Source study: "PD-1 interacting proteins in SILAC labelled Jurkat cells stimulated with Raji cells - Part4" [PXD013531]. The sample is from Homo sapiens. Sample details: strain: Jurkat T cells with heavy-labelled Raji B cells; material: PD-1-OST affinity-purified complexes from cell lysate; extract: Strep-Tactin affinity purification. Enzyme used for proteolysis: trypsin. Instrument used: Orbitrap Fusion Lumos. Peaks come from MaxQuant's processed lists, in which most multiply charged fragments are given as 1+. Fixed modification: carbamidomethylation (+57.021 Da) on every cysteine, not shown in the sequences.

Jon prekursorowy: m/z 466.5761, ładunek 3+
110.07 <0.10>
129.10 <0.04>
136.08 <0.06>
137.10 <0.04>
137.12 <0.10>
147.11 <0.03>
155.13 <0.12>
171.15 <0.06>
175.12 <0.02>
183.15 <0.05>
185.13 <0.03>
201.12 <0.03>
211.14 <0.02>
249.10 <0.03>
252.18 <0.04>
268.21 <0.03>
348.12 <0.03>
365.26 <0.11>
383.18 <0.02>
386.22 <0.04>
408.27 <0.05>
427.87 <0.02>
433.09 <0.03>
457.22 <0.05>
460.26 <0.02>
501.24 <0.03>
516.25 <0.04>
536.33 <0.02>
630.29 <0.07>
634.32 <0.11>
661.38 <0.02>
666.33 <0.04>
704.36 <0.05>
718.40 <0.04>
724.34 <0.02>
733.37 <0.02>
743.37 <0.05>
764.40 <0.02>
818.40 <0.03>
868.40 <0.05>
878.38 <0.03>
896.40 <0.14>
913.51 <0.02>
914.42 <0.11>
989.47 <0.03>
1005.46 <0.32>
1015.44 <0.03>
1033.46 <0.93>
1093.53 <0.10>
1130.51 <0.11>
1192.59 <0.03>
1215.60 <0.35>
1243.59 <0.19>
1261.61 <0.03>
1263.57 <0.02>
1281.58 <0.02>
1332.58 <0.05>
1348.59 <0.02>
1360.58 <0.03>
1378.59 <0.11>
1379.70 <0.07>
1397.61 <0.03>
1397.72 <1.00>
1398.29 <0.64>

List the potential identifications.
R[Label:13C(6)15N(4)]R[Label:13C(6)15N(4)]GEDMMHPLK[Label:13C(6)15N(2)], 99%

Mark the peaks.
immonium H (110.07); y1-H2O (137.12); y1 (155.13); y2 (268.21); y3 (365.26); b6++ (383.18); b5 (634.32); y6 (764.40); a7 (868.40); b7 (896.40); a8 (1005.46); b8-H2O (1015.44); b8 (1033.46); b9 (1130.51); a10 (1215.60); b10 (1243.59); prec (1397.72)